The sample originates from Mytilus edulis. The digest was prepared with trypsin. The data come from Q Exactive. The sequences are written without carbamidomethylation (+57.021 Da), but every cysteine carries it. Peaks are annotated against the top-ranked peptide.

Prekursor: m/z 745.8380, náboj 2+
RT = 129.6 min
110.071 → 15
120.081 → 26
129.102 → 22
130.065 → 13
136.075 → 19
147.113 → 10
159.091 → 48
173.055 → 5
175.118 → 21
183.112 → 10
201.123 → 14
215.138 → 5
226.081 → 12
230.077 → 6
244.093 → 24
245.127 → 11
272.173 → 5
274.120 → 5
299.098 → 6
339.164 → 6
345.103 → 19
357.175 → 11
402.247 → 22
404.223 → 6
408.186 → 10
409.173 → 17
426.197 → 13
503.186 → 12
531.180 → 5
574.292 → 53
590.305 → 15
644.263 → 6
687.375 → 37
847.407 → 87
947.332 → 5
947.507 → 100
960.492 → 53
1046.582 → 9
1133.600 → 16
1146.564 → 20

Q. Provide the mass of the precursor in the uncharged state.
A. 1489.661 Da [(m/z − 1.00728) × 2].

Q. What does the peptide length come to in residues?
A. The peptide has 13 residues.

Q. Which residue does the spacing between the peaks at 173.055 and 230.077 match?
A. Gap of 57.022 observed, consistent with residue mass 57.021 for glycine (G).

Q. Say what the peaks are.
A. 175.12 = y1 | 402.25 = y3 | 574.29 = y5 | 687.38 = y6 | 847.41 = y7 | 960.49 = y8 | 1146.56 = y9 | 173.06 = b2 | 230.08 = b3 | 345.10 = b4 | 531.18 = b5 | 644.26 = b6 | 503.19 = a5 | 274.12 = internal LC | 159.09 = immonium W

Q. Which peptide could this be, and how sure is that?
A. N[Deamidated]GGDWLCIGDINR [very strong, 98%]

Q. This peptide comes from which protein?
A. DNASE2 (MEDL_49018, A0A8S3TYD3), residues 282 to 294.